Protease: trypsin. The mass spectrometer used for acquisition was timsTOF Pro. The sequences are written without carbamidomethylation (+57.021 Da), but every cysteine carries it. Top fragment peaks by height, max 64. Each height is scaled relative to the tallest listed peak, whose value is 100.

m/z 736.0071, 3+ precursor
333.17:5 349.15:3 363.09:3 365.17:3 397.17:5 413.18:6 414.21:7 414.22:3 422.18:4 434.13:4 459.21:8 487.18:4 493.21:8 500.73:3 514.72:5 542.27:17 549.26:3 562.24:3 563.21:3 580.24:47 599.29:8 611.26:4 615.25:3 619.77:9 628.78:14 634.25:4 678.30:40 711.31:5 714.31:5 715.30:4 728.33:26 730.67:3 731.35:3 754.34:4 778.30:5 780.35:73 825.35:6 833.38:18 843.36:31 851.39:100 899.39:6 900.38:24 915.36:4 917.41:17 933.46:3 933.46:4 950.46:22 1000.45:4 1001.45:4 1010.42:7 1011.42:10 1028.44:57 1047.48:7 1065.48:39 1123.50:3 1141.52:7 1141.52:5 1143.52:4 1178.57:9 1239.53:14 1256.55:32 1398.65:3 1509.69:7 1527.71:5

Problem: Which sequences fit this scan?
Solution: IHYQGEDGQLDVATVSCDAK
Certainty: very strong, 99%

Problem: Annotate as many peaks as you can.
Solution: {"333.17": "y3", "349.15": "internal YQG", "363.09": "internal SCD", "413.18": "b7-18^2", "414.21": "b3", "422.18": "b7^2", "434.13": "internal SCDA", "493.21": "y4", "514.72": "b9^2", "542.27": "b4", "563.21": "y5-17", "580.24": "y5", "599.29": "b5", "619.77": "b11-18^2", "628.78": "b11^2", "711.31": "b6-17", "728.33": "b6", "780.35": "y7", "825.35": "b7-18", "833.38": "y8-18", "843.36": "b7", "851.39": "y8", "900.38": "b8", "950.46": "y9", "1000.45": "a9", "1001.45": "a9 M+1", "1011.42": "b9-17", "1028.44": "b9", "1047.48": "y10-18", "1065.48": "y10", "1123.50": "b10-18", "1141.52": "b10", "1178.57": "y11", "1239.53": "b11-17", "1256.55": "b11", "1509.69": "b14-18", "1527.71": "b14"}

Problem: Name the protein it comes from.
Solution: Zona pellucida sperm-binding protein 1 isoform X1 (LOC113051071, A0A6P6KFL6, Carassius auratus), residues 135 to 154.

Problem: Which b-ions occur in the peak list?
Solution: b3, b4, b5, b6, b7, b8, b9, b10, b11 and b14.